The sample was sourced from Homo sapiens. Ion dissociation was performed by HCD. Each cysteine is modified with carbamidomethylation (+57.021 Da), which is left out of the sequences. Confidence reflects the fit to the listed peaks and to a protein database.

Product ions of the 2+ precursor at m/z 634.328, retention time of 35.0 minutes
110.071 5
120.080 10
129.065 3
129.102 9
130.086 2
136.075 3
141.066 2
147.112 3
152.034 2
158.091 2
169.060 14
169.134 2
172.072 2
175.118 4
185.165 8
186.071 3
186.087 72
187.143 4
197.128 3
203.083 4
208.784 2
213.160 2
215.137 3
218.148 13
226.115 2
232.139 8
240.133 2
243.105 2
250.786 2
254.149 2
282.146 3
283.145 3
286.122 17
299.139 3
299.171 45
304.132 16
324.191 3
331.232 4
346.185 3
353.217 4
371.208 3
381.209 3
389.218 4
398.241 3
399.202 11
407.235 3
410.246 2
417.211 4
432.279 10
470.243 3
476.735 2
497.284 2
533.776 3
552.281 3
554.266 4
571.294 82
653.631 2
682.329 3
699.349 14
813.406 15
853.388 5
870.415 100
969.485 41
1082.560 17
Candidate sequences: {"GQLVGNQPQNGR": "99%"}
Mods: none
Backbone bonds with an ion: 8 of 11
Protein match: Probable E3 ubiquitin-protein ligase DTX3 (DTX3, Q8N9I9)
Neutral mass: 1266.641 Da
Residues the ladder does not order: G1-Q2, G5-N6, P8-Q9
Marked peaks: {"158.09": "a2", "169.06": "b2-17", "172.07": "internal GN", "175.12": "y1", "185.17": "internal LV-28", "186.09": "b2", "213.16": "internal LV", "232.14": "y2", "282.15": "b3-17", "299.17": "b3", "346.19": "y3", "381.21": "b4-17", "398.24": "b4", "476.74": "y9-17^2", "552.28": "b6-17", "554.27": "y5-17", "571.29": "y5", "682.33": "y6-17", "699.35": "y6", "853.39": "y8-17", "870.42": "y8", "969.49": "y9", "1082.56": "y10"}